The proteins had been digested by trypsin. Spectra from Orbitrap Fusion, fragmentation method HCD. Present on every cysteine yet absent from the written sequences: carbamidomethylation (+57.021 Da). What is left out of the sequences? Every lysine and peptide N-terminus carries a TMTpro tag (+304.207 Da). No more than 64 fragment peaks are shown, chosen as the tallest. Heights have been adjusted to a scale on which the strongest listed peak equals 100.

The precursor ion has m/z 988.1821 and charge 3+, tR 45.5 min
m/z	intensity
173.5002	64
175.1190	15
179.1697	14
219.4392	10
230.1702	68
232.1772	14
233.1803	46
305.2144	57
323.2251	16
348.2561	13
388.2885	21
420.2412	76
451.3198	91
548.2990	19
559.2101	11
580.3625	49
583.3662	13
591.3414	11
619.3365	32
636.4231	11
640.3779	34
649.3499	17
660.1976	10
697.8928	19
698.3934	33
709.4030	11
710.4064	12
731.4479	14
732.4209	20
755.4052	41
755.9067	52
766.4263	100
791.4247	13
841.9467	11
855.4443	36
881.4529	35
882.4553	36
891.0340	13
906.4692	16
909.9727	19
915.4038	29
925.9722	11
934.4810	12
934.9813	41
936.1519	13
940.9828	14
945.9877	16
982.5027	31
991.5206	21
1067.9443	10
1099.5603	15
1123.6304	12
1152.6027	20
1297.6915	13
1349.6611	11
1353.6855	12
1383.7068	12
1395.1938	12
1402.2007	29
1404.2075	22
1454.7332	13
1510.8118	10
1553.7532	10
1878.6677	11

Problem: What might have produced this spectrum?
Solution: DQALKDDDAETGLTDGEEK - almost certain, 99%

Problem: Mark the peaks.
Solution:
ion	m/z
y4	766.4263
y1	451.3198
b1	420.2412
whole tag	305.2144
b8++ M+1	755.9067
y2	580.3625
b8++	755.4052
y5 M+1	882.4553
b10++	855.4443
y5	881.4529
b6++	640.3779
b3	619.3365
y6	982.5027
y8	1152.6027
b4	732.4209
b2	548.2990
b7++	697.8928
b12++	934.4810
b12-NH3++	925.9722
a3	591.3414
y3	709.4030

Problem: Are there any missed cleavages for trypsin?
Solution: Missed sites: 1, after K5.